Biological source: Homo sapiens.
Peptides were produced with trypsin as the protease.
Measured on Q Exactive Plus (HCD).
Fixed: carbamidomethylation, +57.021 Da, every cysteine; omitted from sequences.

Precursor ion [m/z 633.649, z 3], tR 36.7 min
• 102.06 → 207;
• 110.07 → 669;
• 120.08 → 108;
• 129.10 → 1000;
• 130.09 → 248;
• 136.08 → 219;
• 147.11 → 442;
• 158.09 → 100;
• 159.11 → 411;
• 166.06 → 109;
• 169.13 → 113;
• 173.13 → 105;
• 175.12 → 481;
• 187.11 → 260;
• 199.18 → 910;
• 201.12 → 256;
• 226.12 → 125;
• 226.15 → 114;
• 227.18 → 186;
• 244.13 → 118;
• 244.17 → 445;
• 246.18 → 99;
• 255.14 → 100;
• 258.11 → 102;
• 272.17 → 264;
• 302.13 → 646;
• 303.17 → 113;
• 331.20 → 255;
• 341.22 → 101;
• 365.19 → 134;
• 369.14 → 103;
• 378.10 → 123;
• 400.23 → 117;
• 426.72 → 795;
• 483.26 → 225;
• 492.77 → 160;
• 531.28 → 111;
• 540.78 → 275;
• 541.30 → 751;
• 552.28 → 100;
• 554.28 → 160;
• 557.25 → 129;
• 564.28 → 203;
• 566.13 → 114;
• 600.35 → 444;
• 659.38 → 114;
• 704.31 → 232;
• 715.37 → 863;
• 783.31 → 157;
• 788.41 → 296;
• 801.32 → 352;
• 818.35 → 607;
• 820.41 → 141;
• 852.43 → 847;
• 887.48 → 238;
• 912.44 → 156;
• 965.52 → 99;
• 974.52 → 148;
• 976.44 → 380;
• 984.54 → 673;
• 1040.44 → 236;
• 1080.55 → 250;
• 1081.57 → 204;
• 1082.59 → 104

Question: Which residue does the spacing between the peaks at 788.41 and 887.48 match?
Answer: It works out to 99.07, which fits valine (V) (residue mass 99.07).

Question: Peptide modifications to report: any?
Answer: The answer is no.

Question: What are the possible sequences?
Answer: KDTETENPPVENTLSPK
Conf.: 99%

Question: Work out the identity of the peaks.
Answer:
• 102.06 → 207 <immonium E>;
• 110.07 → 669 <?>;
• 120.08 → 108 <?>;
• 129.10 → 1000 <y1-H2O>;
• 130.09 → 248 <y1-NH3>;
• 136.08 → 219 <?>;
• 147.11 → 442 <y1>;
• 158.09 → 100 <?>;
• 159.11 → 411 <?>;
• 166.06 → 109 <?>;
• 169.13 → 113 <?>;
• 173.13 → 105 <?>;
• 175.12 → 481 <?>;
• 187.11 → 260 <?>;
• 199.18 → 910 <?>;
• 201.12 → 256 <?>;
• 226.12 → 125 <b2-H2O>;
• 226.15 → 114 <y2-H2O>;
• 227.18 → 186 <?>;
• 244.13 → 118 <b2>;
• 244.17 → 445 <y2>;
• 246.18 → 99 <?>;
• 255.14 → 100 <?>;
• 258.11 → 102 <?>;
• 272.17 → 264 <?>;
• 302.13 → 646 <?>;
• 303.17 → 113 <?>;
• 331.20 → 255 <y3>;
• 341.22 → 101 <?>;
• 365.19 → 134 <?>;
• 369.14 → 103 <?>;
• 378.10 → 123 <?>;
• 400.23 → 117 <?>;
• 426.72 → 795 <?>;
• 483.26 → 225 <?>;
• 492.77 → 160 <y9²⁺>;
• 531.28 → 111 <?>;
• 540.78 → 275 <?>;
• 541.30 → 751 <y10²⁺>;
• 552.28 → 100 <?>;
• 554.28 → 160 <?>;
• 557.25 → 129 <b5-H2O>;
• 564.28 → 203 <?>;
• 566.13 → 114 <?>;
• 600.35 → 444 <?>;
• 659.38 → 114 <y6>;
• 704.31 → 232 <b6>;
• 715.37 → 863 <?>;
• 783.31 → 157 <?>;
• 788.41 → 296 <y7>;
• 801.32 → 352 <b7-NH3>;
• 818.35 → 607 <b7>;
• 820.41 → 141 <?>;
• 852.43 → 847 <?>;
• 887.48 → 238 <y8>;
• 912.44 → 156 <?>;
• 965.52 → 99 <?>;
• 974.52 → 148 <?>;
• 976.44 → 380 <?>;
• 984.54 → 673 <y9>;
• 1040.44 → 236 <?>;
• 1080.55 → 250 <?>;
• 1081.57 → 204 <?>;
• 1082.59 → 104 <?>